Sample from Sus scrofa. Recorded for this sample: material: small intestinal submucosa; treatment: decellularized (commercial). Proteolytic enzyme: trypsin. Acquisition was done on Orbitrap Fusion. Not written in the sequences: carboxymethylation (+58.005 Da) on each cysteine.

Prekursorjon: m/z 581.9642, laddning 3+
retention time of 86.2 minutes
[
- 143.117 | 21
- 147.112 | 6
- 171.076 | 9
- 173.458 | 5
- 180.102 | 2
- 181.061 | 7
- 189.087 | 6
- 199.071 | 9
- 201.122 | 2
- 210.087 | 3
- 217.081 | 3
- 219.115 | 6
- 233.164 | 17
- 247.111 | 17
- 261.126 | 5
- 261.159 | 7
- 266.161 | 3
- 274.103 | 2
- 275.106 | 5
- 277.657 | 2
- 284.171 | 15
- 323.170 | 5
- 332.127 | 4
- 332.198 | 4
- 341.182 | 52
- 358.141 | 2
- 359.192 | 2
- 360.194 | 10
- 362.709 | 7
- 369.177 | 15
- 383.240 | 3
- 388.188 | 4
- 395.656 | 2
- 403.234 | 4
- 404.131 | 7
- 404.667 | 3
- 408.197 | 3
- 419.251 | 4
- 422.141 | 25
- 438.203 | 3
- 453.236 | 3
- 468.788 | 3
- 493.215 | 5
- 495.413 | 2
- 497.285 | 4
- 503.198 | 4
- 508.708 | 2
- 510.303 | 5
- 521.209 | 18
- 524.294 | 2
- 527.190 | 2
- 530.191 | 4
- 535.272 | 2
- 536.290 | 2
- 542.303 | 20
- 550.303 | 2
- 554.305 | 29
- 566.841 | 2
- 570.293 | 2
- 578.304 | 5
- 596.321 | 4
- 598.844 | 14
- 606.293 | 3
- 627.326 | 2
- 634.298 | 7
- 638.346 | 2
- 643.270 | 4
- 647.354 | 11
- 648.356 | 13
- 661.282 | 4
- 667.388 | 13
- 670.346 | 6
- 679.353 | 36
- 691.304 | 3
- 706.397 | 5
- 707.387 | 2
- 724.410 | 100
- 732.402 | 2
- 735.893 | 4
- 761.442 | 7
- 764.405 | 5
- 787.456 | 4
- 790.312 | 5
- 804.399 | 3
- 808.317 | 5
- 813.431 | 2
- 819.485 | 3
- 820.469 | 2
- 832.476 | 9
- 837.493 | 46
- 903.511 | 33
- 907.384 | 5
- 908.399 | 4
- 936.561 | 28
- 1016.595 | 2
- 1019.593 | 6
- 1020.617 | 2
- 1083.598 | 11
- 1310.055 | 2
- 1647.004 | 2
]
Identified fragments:
147.112: y1
284.171: y2
383.240: y3
497.285: y4
554.305: y5
277.657: y5++
667.388: y6
724.410: y7
362.709: y7++
837.493: y8
419.251: y8++
936.561: y9
468.788: y9++
1083.598: y10
542.303: y10++
598.844: y11++
679.353: y12++
735.893: y13++
764.405: y14++
217.081: b2
274.103: b3
661.282: b6
808.317: b7
907.384: b8
266.161: y2-H2O
707.387: y7-NH3
820.469: y8-NH3
1019.593: y10-CH4SO
510.303: y10-CH4SO++
566.841: y11-CH4SO++
647.354: y12-CH4SO++
732.402: y14-CH4SO++
199.071: b2-H2O
369.177: b4-H2O
530.191: b5-H2O
643.270: b6-H2O
790.312: b7-H2O
189.087: a2
219.115: M(ox)V-CO internal
247.111: M(ox)V internal
261.126: IM(ox) internal
275.106: IC internal
332.127: GIC internal
360.194: IM(ox)V internal
388.188: ICI internal
408.197: GNVH internal
422.141: CIM(ox) internal
521.209: CIM(ox)V internal
Potential peptides:
- ESGICIM(ox)VLGLGNVHK (prob. 99%)
Calculated monoisotopic mass: 1742.8695 Da
Mass error: +0.7 ppm
Explained intensity: 64%
Cleavages seen: 14 of 15
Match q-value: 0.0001
Stretches of unproven order: E1-S2